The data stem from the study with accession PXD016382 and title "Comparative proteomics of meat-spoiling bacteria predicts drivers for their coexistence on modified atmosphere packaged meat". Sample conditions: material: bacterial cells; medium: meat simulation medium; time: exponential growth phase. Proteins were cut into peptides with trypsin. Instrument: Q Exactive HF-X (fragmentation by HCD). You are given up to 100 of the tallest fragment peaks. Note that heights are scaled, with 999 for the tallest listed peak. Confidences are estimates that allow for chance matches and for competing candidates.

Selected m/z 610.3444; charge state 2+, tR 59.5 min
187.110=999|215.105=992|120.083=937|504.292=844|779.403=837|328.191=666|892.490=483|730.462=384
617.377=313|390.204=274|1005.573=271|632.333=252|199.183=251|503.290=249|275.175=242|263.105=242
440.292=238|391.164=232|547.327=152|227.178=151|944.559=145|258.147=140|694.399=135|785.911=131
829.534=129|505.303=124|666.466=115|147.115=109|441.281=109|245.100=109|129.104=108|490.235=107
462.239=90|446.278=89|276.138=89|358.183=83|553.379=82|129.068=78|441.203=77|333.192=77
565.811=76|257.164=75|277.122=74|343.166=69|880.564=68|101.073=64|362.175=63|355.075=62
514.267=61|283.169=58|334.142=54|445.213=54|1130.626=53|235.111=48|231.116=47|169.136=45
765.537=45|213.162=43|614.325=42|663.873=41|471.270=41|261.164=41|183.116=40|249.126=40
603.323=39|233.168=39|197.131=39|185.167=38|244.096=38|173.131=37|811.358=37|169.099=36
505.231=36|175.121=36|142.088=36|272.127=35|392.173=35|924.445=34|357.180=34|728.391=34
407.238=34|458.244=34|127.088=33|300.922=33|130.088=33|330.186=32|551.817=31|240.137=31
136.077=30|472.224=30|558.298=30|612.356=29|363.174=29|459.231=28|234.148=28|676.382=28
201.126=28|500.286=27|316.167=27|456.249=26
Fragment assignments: 147.115 = y(1); 275.175 = y(2); 390.204 = y(3); 503.290 = y(4); 632.333 = y(5); 779.403 = y(6); 892.490 = y(7); 1005.573 = y(8); 215.105 = b(2); 328.191 = b(3); 441.281 = b(4); 129.104 = y(1)-H2O; 130.088 = y(1)-NH3; 257.164 = y(2)-H2O; 258.147 = y(2)-NH3; 614.325 = y(5)-H2O; 187.110 = a(2); 185.167 = int(VL-CO); 199.183 = int(LL-CO); 213.162 = int(VL); 227.178 = int(LL); 233.168 = int(LF-CO); 244.096 = int(DQ); 249.126 = int(FE-CO); 261.164 = int(LF); 277.122 = int(FE); 357.180 = int(LDQ); 101.073 = immonium Q; 120.083 = immonium F
Suggested sequence: DVLLFELDQK (90%)
Elemental formula: C56H90N12O18
Precursor mass error: +20.2 ppm
Explained intensity: 56%
Cleavages seen: 8 of 9
Measured neutral mass: 1218.674 Da
Stretches of unproven order: D1-V2